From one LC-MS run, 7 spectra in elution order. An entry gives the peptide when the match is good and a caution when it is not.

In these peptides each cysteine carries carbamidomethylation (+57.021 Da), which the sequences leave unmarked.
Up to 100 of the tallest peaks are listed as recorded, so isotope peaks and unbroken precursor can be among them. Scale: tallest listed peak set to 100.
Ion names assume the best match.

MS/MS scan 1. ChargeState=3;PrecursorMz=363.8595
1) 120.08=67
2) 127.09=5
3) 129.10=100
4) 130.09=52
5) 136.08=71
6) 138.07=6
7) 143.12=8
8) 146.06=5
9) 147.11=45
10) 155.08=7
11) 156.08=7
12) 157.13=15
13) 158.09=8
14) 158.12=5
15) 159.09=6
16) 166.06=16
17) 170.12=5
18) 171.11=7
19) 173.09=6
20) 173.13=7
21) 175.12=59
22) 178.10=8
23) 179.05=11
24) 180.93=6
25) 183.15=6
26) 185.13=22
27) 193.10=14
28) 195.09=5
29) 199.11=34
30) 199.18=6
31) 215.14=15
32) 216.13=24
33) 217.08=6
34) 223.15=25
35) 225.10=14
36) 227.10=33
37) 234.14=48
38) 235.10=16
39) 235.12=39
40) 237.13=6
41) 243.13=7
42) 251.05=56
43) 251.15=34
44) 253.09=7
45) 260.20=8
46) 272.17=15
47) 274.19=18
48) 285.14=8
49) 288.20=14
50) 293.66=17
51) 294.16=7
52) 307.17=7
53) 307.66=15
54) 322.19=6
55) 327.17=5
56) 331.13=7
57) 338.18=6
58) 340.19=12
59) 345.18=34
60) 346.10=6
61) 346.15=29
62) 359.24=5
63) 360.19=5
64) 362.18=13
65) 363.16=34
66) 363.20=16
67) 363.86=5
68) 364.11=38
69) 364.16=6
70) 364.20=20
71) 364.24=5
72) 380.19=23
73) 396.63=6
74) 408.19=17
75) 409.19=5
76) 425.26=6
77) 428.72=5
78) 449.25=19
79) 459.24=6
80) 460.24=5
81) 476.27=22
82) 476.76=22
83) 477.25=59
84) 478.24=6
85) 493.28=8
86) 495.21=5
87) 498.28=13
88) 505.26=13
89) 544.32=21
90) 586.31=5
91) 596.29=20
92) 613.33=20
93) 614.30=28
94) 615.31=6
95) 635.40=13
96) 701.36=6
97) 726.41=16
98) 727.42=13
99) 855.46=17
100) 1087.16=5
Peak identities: y1-H2O (129.10) | b4 (477.25) | y1-NH3 (130.09) | y2 (234.14) | y1 (147.11) | b2 (235.12) | y3-H2O (345.18) | b3-H2O (346.15) | b5 (614.30) | y2-H2O (216.13) | internal Q(deam)LH (380.19) | y8^2 (476.76) | y4 (476.27) | y5 (613.33) | b5-H2O (596.29) | a4 (449.25) | y7 (855.46) | y6 (726.41) | b5^2 (307.66) | y6+i (727.42) | internal PQ(deam)L (340.19) | internal Q(deam)LHI (493.28) | y5^2 (307.17) | b4-H2O (459.24) | y3-H2O^2 (173.09) | a5 (586.31) | b7^2 (428.72) | internal LHI (364.24) | parent^3 (363.86)
Putative IDs:
1) HPQ(deam)LHIESK (99%)
Mods: deamidation on Q3; Calculated mass: 1088.5615 Da; Order taken from the database: I6-E7

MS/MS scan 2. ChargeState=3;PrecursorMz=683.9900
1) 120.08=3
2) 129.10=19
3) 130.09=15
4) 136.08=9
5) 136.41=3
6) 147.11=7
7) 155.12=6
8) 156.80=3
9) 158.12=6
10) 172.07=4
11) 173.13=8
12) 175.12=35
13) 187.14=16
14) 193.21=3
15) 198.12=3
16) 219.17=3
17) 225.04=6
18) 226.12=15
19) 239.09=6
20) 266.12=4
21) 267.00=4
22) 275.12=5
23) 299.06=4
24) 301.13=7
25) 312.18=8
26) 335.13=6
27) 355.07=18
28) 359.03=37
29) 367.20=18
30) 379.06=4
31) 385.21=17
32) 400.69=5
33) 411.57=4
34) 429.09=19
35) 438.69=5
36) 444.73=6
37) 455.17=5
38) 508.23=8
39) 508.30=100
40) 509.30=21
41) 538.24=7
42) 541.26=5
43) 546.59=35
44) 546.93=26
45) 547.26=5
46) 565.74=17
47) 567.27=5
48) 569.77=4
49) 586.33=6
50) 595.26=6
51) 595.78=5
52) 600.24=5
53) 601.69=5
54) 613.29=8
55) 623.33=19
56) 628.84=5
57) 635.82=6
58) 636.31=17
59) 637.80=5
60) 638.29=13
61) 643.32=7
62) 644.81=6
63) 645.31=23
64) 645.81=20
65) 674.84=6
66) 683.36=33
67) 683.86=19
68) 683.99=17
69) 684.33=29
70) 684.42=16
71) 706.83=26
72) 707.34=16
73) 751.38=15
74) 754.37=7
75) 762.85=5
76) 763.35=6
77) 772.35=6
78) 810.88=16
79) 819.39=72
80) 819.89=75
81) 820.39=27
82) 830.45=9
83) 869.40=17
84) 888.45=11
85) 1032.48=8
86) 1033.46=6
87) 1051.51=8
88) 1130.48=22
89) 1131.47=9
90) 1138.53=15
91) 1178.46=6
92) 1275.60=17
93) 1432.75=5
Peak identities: y4 (508.30) | y13^2+i (819.89) | y13^2 (819.39) | y1 (175.12) | parent^3+i (684.33) | y13^2+2i (820.39) | y11^2 (706.83) | y4+i (509.30) | y5 (623.33) | parent^3 (683.99) | y10 (1275.60) | y11^2+i (707.34) | y13-NH3^2 (810.88) | internal PQ (226.12) | y9 (1138.53) | y6 (751.38) | y10^2 (638.29) | y7 (888.45) | immonium Y (136.08) | y2 (312.18) | y8 (1051.51) | internal YH (301.13) | y7^2 (444.73) | internal HH (275.12) | y9^2 (569.77) | internal QH (266.12) | internal PQ-CO (198.12)
Putative IDs:
1) (pyro)-QTSIPQHHSYHQDPVHR (99%)
Mods: cyclisation to pyroglutamate on the N-terminus; Calculated mass: 2048.9565 Da; Order taken from the database: Q1-I4, P5-Q6, P14-V15

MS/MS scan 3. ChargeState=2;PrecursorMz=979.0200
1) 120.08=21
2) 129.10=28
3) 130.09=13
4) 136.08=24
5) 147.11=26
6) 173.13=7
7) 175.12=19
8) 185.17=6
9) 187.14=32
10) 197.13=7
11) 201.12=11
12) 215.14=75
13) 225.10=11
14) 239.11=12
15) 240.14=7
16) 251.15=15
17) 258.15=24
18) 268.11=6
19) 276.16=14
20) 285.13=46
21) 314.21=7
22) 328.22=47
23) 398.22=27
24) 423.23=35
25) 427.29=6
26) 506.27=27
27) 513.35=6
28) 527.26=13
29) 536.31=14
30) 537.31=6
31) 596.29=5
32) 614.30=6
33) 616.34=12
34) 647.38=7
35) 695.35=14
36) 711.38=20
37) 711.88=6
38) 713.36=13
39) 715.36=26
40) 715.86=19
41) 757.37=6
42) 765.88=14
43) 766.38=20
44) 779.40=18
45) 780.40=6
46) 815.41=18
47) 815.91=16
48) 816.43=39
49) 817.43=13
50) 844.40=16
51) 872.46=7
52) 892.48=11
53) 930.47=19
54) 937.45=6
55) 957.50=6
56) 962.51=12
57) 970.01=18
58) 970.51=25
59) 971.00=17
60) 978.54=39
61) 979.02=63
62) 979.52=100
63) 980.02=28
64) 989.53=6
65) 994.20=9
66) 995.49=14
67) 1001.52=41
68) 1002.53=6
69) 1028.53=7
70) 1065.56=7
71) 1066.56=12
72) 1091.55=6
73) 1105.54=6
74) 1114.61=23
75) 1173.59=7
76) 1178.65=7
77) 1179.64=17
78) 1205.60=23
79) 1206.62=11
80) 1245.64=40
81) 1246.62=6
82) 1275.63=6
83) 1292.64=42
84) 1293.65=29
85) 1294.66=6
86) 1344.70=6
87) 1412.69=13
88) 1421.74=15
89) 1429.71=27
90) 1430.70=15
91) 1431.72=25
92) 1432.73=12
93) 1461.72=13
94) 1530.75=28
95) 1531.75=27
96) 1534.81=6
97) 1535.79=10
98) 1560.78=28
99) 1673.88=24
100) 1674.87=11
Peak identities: parent^2+i (979.52) | b2 (215.14) | parent^2 (979.02) | b3 (328.22) | y11 (1292.64) | y3 (423.23) | a2 (187.14) | y11+i (1293.65) | y1-H2O (129.10) | parent^2+2i (980.02) | y13 (1530.75) | y12 (1429.71) | y13+i (1531.75) | y1 (147.11) | y12^2 (715.36) | parent-NH3^2 (970.51) | y2-H2O (258.15) | immonium F (120.08) | b13^2 (711.38) | y13^2+i (766.38) | y12^2+i (715.86) | y6 (779.40) | parent-H2O^2 (970.01) | y14^2 (815.41) | y14^2+i (815.91) | b13 (1421.74) | y2 (276.16) | y13^2 (765.88) | y4 (536.31) | y1-NH3 (130.09) | y12-NH3 (1412.69) | internal TH (239.11) | internal VT (201.12) | internal HS (225.10) | y7 (892.48) | b10 (1065.56) | internal VT-CO (173.13) | b2-H2O (197.13) | b11 (1178.65) | b6-H2O (647.38) | internal IVT (314.21) | b4 (427.29) | y13-NH3^2 (757.37) | b13^2+i (711.88) | y11-NH3 (1275.63) | y6+i (780.40) | y11+2i (1294.66) | b14 (1534.81) | y4+i (537.31)
Putative IDs:
1) TLIVTHSNQALNQ(deam)LFEK (75%)
2) TLIVTHSNQALN(deam)QLFEK (20%)
Localization is not certain.

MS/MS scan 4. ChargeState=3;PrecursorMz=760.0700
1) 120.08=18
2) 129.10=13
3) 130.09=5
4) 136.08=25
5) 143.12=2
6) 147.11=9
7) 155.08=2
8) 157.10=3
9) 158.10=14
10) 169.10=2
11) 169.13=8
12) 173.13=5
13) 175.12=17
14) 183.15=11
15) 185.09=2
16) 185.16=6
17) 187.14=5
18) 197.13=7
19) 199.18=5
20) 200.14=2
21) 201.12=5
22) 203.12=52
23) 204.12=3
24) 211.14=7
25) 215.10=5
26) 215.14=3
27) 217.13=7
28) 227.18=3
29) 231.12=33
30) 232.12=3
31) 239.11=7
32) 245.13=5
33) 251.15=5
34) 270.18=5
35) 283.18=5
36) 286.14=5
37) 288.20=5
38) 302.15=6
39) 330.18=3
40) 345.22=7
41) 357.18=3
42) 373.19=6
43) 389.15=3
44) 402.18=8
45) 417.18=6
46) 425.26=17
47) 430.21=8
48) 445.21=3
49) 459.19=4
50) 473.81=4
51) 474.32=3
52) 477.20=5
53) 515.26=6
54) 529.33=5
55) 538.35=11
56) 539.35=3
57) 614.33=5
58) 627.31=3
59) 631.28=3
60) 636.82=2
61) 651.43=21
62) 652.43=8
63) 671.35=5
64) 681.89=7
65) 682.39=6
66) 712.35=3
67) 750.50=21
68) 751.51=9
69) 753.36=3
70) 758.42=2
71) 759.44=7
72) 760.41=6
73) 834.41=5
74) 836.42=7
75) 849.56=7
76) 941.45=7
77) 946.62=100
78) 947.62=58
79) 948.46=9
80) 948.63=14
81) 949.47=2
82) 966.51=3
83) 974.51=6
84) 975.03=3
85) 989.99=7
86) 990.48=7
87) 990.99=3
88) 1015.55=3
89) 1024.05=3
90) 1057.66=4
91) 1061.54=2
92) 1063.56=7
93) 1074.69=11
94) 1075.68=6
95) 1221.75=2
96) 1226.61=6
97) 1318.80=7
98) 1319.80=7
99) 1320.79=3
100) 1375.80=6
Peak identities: y8 (946.62) | y8+i (947.62) | a2 (203.12) | b2 (231.12) | y6 (750.50) | y5 (651.43) | immonium F (120.08) | y1 (175.12) | y3 (425.26) | y8+2i (948.63) | y9 (1074.69) | y4 (538.35) | y6+i (751.51) | internal PV-CO (169.13) | y5+i (652.43) | internal GPFQ (430.21) | internal PV (197.13) | y7 (849.56) | y11+i (1319.80) | internal PF-CO (217.13) | y11 (1318.80) | internal PFQ (373.19) | y9+i (1075.68) | y12 (1375.80) | internal GPF (302.15) | y2 (288.20) | internal LL-CO (199.18) | internal LH (251.15) | internal VDA (286.14) | internal VD (215.10) | internal PF (245.13) | y9-NH3^2 (529.33) | y8^2 (473.81) | y9-NH3 (1057.66) | a2+i (204.12) | y19-H2O^2 (1015.55) | internal LL (227.18) | b2+i (232.12) | y8^2+i (474.32) | y4+i (539.35) | b4 (445.21) | y18-NH3^2 (966.51) | b3 (330.18) | y18^2 (975.03) | internal VDAA (357.18) | internal GP (155.08) | y10 (1221.75)
Putative IDs:
1) MVVDAANSN(deam)GPFQPVVLLHIR (90%)
2) MVVDAAN(deam)SNGPFQPVVLLHIR (10%)
Localization is not certain.
Mods: deamidation on N9; Calculated mass: 2277.1940 Da; Order taken from the database: M1-V2, A5-N9

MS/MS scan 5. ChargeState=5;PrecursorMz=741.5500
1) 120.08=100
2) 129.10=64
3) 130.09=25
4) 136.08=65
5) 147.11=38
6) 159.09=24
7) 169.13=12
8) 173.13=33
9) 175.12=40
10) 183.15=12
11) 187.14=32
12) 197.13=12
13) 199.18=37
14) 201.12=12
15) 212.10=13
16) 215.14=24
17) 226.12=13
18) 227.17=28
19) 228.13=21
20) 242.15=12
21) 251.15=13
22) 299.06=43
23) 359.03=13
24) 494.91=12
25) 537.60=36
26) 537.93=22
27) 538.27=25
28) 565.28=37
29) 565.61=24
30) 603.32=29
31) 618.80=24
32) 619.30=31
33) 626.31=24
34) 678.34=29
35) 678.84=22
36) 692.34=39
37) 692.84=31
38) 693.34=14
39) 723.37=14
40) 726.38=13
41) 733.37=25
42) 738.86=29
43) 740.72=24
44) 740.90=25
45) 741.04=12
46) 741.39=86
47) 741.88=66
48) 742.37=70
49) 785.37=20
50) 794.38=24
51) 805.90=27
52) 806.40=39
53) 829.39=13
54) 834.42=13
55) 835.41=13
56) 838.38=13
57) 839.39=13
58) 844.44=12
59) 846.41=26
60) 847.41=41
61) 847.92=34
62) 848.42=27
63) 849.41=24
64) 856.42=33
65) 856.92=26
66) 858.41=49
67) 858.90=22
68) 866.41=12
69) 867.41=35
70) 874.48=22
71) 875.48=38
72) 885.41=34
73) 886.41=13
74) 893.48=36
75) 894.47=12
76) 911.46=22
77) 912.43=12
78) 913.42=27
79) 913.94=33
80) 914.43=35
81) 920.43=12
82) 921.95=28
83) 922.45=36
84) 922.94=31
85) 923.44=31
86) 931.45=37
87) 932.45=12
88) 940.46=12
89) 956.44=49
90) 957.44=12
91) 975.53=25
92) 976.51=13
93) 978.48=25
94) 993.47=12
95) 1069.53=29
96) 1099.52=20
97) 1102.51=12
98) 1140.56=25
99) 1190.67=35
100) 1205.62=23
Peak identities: immonium F (120.08) | y1-H2O (129.10) | y15-H2O^2 (858.41) | y8 (956.44) | b14-H2O^2 (847.41) | b11^2 (692.34) | b13^2+i (806.40) | y1 (147.11) | y16^2 (931.45) | y16-H2O^2 (922.45) | b13^3 (537.60) | y15^2 (867.41) | b14-H2O^2+i (847.92) | y7 (885.41) | b14^2 (856.42) | y16-H2O^2+2i (923.44) | b11^2+i (692.84) | b10^2+i (619.30) | y16-H2O^2+i (922.94) | y9 (1069.53) | y13^2 (738.86) | b15^2 (921.95) | b15-NH3^2 (913.42) | b13^2 (805.90) | b14-H2O^2+2i (848.42) | b14^2+i (856.92) | b13^3+2i (538.27) | b12-NH3^2 (733.37) | y1-NH3 (130.09) | y10 (1140.56) | y14-NH3^2 (794.38) | b10^2 (618.80) | b13^3+i (537.93) | b9 (1099.52) | b11^2+2i (693.34) | y7+i (886.41) | y19-H2O^2 (1102.51) | b24^3 (940.46) | b12^3 (494.91) | y8+i (957.44)
Putative IDs:
1) KIDAFQHMQHFVQTMQQ(deam)QAQHAIATEDQQHK (45%)
2) KIDAFQHMQHFVQTMQQQ(deam)AQHAIATEDQQHK (45%)
3) KIDAFQHMQHFVQTMQ(deam)QQAQHAIATEDQQHK (5%)
Localization is not certain.

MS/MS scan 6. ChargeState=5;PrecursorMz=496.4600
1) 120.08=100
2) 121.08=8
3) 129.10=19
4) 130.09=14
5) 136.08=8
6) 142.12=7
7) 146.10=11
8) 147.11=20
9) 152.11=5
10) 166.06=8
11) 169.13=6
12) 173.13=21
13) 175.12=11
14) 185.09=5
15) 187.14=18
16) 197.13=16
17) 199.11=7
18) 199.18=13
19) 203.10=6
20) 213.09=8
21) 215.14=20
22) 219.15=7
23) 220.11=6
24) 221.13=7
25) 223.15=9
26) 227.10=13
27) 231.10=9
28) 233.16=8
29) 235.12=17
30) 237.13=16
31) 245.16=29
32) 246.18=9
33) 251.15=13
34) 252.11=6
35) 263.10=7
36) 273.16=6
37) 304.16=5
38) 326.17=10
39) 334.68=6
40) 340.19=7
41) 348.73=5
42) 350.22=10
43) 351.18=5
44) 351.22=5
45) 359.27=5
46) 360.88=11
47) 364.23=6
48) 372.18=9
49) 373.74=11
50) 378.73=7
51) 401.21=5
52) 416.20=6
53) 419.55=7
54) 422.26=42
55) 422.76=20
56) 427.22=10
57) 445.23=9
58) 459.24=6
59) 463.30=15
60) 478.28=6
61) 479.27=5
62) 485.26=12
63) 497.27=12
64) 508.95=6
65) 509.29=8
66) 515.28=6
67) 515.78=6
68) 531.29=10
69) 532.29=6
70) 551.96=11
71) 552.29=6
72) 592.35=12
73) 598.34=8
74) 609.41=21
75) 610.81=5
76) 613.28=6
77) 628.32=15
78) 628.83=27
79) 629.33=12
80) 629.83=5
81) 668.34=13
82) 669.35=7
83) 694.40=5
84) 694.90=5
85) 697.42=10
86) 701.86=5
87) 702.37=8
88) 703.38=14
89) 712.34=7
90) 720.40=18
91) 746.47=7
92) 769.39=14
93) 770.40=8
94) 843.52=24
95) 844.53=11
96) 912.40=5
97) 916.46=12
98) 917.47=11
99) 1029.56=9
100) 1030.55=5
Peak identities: immonium F (120.08) | y7^2 (422.26) | y7 (843.52) | y5 (609.41) | y7^2+i (422.76) | y1 (147.11) | b2 (215.14) | y1-H2O (129.10) | a2 (187.14) | b2-H2O (197.13) | y1-NH3 (130.09) | internal IPHH (485.26) | y7+i (844.53) | y6^2 (373.74) | b4-H2O (427.22) | internal PHHIIV (697.42) | b3-H2O (326.17) | y2 (246.18) | b4 (445.23) | internal PHH (372.18) | immonium F+i (121.08) | y13^3 (509.29) | internal PHHII (598.34) | y6 (746.47) | internal HII (364.23) | y3 (359.27)
Putative IDs:
1) LTETFDFVHN(deam)VMSIPHHIIVK (80%)
2) LTETFDFVHNVMSIPHHIIVK via the M+1 peak (20%)
The extra dalton could be deamidation or an isotope peak.
Likely interfering peptide: LLVHLFPELFTHENLR, 4+, precursor 495.28. Ions: y1 (175.12) | b4 (463.30) | y4 (531.29) | y5 (668.34) | y6 (769.39) | y7 (916.46)

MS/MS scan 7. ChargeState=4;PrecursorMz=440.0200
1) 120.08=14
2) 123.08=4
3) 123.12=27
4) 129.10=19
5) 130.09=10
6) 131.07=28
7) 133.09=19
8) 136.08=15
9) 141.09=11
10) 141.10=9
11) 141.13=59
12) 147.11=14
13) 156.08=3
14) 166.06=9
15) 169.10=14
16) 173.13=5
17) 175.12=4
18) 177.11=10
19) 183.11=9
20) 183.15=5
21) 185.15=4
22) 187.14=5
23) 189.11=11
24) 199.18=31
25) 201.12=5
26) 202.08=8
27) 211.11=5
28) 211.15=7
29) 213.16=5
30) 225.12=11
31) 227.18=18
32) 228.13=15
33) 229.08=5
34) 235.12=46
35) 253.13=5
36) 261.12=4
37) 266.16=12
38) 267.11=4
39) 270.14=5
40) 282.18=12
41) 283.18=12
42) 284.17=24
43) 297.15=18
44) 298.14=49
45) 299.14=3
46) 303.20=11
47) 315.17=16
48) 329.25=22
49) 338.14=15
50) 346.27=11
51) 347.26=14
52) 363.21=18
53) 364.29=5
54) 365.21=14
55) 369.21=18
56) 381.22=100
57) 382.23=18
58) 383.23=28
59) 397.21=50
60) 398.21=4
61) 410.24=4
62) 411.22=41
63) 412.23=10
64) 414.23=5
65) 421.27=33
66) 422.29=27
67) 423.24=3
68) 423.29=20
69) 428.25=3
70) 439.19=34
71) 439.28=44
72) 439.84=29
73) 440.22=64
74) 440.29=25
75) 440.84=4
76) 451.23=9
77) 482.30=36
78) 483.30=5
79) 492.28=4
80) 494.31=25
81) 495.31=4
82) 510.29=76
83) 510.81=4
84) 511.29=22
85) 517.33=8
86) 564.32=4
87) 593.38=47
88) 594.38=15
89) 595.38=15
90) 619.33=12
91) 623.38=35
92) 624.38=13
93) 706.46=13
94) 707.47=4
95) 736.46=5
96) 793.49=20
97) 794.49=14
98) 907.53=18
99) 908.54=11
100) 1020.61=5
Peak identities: y3 (381.22) | b5 (510.29) | internal PAEV (397.21) | internal PAE (298.14) | y5 (593.38) | b4 (411.22) | a5 (482.30) | b6 (623.38) | a4 (383.23) | y4 (494.31) | y2 (284.17) | b5+i (511.29) | y7 (793.49) | internal IVLP (423.29) | y1-H2O (129.10) | y3-H2O (363.21) | y8 (907.53) | y3+i (382.23) | internal LNS-H2O (297.15) | internal LNS (315.17) | a6 (595.38) | y5+i (594.38) | y7+i (794.49) | y1 (147.11) | y6 (706.46) | b6+i (624.38) | y2-H2O (266.16) | b3 (282.18) | y8+i (908.54) | y1-NH3 (130.09) | b4+i (412.23) | b2 (211.15) | internal NSIV (414.23) | a5+i (483.30) | y9 (1020.61) | a2 (183.15) | b7 (736.46) | internal PAEV+i (398.21) | y4+i (495.31) | y9^2 (510.81) | b5-H2O (492.28) | y6+i (707.47) | internal PAE+i (299.14) | internal ILNS (428.25)
Putative IDs:
1) IPAEVLILNSIVLPHK via the M+1 peak (90%)
Mods: none; Calculated mass: 1755.0658 Da; Order taken from the database: I1-P2

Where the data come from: Organism: Homo sapiens. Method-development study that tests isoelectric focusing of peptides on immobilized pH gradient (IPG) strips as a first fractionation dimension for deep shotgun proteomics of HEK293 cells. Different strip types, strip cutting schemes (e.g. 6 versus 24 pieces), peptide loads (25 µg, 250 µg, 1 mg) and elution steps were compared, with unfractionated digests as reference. The enzyme used for digestion was trypsin. The spectra were recorded with HCD fragmentation.